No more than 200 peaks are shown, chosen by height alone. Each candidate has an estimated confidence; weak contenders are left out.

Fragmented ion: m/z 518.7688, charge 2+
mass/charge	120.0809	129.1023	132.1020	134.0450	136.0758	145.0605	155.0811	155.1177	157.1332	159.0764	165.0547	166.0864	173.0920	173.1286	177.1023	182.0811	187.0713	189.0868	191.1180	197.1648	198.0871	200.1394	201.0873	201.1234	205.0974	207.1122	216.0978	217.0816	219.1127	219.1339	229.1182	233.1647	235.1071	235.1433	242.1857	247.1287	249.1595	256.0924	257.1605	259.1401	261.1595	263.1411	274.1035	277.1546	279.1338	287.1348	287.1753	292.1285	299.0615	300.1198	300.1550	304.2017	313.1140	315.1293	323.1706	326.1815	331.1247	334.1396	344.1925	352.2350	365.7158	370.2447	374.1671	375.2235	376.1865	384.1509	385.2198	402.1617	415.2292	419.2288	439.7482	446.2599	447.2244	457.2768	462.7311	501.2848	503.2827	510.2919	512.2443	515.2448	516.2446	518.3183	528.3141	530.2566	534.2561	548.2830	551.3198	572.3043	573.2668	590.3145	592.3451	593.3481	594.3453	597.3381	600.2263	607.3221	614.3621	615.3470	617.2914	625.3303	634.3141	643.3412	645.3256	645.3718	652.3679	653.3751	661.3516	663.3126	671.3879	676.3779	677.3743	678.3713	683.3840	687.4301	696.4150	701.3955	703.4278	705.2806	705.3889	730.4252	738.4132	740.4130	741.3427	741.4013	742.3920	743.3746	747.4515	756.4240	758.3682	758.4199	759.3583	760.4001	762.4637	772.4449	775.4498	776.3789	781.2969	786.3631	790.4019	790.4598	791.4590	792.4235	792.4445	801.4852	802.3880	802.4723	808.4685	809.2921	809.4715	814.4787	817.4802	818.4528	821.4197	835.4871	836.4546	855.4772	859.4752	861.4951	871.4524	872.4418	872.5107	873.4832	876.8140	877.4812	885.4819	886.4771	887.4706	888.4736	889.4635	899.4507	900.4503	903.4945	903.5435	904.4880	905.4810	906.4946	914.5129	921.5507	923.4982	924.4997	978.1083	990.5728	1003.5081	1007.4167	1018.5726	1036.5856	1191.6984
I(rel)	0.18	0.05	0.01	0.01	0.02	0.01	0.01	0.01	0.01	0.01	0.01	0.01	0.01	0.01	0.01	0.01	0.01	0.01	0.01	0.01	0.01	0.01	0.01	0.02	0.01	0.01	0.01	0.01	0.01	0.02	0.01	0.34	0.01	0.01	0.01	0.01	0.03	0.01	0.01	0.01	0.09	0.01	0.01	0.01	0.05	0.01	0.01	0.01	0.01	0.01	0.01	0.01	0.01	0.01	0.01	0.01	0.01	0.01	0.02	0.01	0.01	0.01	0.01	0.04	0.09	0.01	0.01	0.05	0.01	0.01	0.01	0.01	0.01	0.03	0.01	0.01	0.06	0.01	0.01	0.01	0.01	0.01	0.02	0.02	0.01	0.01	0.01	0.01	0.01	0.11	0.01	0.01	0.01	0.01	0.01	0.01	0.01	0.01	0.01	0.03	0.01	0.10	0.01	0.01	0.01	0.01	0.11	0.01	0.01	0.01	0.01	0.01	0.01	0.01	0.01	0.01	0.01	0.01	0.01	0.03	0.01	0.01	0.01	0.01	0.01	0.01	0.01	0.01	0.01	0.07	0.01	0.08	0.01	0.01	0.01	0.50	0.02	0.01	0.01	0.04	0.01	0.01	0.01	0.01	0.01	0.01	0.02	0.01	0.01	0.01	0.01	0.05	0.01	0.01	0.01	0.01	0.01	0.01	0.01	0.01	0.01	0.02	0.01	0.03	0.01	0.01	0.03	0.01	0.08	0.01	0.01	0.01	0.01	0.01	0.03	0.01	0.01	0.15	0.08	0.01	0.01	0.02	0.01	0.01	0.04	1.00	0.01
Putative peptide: FLDASGAKLD
Posterior probability: 99%
Bonds covered: 9 of 9
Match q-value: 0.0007
Protein's organism: Homo sapiens
Precursor neutral mass: 1035.523 Da
Residues the ladder does not order: none
Fragment ions: 120.08 (imm F) | 134.05 (y1) | 145.06 (int SG) | 159.08 (int AS) | 187.07 (int DA) | 198.09 (int ASG-H2O) | 200.14 (int AK) | 216.10 (int ASG) | 229.12 (y2-H2O) | 233.16 (a2) | 242.19 (int KL) | 247.13 (y2) | 256.09 (int DAS-H2O) | 257.16 (int GAK) | 261.16 (b2) | 274.10 (int DAS) | 287.13 (int ASGA) | 300.16 (int LDA) | 331.12 (int DASG) | 344.19 (int SGAK) | 370.24 (int GAKL) | 375.22 (y3) | 376.19 (b3) | 419.23 (a4) | 446.26 (y4) | 447.22 (b4) | 503.28 (y5) | 534.26 (b5) | 572.30 (y6-H2O) | 573.27 (b6-H2O) | 590.31 (y6) | 643.34 (y7-H2O) | 661.35 (y7) | 758.37 (y8-H2O) | 759.36 (y8-NH3) | 776.38 (y8) | 790.40 (b8) | 871.45 (y9-H2O) | 872.44 (y9-NH3) | 885.48 (b9-H2O) | 889.46 (y9) | 903.49 (b9)
Probably mixed in: DLYRKVML [z=2] - 132.10 (y1) | 263.14 (y2) | 548.28 (b4) | 676.38 (b5) | 775.45 (b6) | 809.47 (y6)

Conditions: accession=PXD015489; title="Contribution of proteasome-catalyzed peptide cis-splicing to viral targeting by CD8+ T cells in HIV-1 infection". Sample species: Homo sapiens. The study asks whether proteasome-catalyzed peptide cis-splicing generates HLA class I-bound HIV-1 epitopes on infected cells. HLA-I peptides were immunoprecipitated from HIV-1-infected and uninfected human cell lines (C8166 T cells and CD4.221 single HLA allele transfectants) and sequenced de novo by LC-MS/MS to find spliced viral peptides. The sample: strain: C8166; material: T cell line cells; treatment: uninfected; extract: HLA class I-bound peptides (W6/32 immunoprecipitation). Protease: none. Analysis was carried out on Orbitrap Fusion Lumos.